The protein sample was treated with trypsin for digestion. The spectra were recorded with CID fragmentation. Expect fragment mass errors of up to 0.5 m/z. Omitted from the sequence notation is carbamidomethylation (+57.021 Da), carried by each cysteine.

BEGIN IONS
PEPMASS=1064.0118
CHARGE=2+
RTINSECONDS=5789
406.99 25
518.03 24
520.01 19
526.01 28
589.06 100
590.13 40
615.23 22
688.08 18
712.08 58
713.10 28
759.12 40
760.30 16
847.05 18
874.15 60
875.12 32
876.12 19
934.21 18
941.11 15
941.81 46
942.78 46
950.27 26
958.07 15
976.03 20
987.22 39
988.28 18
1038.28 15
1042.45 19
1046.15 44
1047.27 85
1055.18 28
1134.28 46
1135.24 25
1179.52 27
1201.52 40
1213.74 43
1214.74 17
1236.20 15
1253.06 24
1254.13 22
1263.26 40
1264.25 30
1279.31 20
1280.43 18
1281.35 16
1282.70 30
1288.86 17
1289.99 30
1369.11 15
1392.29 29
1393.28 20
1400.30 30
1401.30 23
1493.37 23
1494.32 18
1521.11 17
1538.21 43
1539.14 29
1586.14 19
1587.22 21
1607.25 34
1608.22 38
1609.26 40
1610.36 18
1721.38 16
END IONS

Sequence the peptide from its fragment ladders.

In neutral form, the 2+ precursor at m/z 1064.0118 has a mass of 2126.009 Da.

y fragments, read from the C-terminus, starting with one water and one proton (19.018):
y? 518.03: +499.01 = a stretch that the mass alone does not identify
y? 589.06: +71.03 = A
y? 688.08: +99.02 = V
y? 759.12: +71.04 = A
y? 874.15: +115.03 = D
y? 987.22: +113.07 = L/I
y? 1134.28: +147.06 = F
y? 1263.26: +128.98 = E
y? 1392.29: +129.03 = E
y? 1493.37: +101.08 = T
Subtracting the last y ion from MH+: 633.65 = a stretch that the mass alone does not identify

b ladder, starting at 1.007 for a proton, read from the N-terminus:
b? 406.99: +405.98 = a stretch that the mass alone does not identify
b? 520.01: +113.02 = L/I
b? 1538.21: +1018.20 = a stretch that the mass alone does not identify

From b 520.01, y 1493.37 and the neutral mass: 114.64 = N

So far the sequence reads [405.98 Da]LNTEEFLDAVA[499.01 Da], with masses in place of the unread parts. L stands for leucine or isoleucine, which have the same mass.

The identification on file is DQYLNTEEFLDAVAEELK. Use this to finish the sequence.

405.98 = DQY (calculated 406.149)
499.01 = EELK (calculated 499.264)
The whole peptide comes to 2126.006 Da, against 2126.009 measured.

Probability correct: 99%
Fragment assignments:
406.99: b3
518.03: y4
520.01: b4
589.06: y5
590.13: y5 isotope
688.08: y6
759.12: y7
760.30: y7 isotope
847.05: b7-NH3
874.15: y8
875.12: y8 isotope
942.78: y16++
976.03: b8-NH3
987.22: y9
988.28: y9 isotope
1134.28: y10
1135.24: y10 isotope
1236.20: b10-NH3
1263.26: y11
1264.25: y11 isotope
1392.29: y12
1393.28: y12 isotope
1493.37: y13
1494.32: y13 isotope
1538.21: b13
1539.14: b13 isotope
1721.38: b15-NH3